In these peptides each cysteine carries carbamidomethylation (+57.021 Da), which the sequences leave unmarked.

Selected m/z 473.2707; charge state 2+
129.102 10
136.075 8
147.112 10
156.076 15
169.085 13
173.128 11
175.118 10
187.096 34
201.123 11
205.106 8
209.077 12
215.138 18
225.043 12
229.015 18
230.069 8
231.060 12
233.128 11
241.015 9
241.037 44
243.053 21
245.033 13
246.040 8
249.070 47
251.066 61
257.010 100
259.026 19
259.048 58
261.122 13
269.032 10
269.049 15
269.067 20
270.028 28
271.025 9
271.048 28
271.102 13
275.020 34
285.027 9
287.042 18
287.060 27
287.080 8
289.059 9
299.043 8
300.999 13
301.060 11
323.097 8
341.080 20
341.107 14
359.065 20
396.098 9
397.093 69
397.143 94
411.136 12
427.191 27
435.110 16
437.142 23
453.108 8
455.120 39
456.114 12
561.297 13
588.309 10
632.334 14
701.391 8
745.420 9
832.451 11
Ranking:
1. ISLAAASGGAK (confidence 80%)
2. another sequence or form (confidence 20%)
Neutral mass: 944.527 Da
Explained peaks: y1 +K 147.11; y7 561.30; y8 +A 632.33; y9 +L 745.42; y10 +S 832.45; b2 +IS 201.12; y1-H2O 129.10; a2 173.13

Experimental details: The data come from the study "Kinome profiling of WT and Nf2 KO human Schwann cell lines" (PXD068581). The specimen is from Homo sapiens. Sample conditions: strain: hTERT ipn02.3 2lambda Schwann cell line; material: cultured Schwann cells; genotype: NF2 knockout; clone: NF2 knockout clone 3; medium: DMEM with 10% fetal bovine serum; extract: multiplexed kinase inhibitor bead (MIB) enrichment. Proteolysis: trypsin. Spectra were recorded on Q Exactive HF using HCD fragmentation.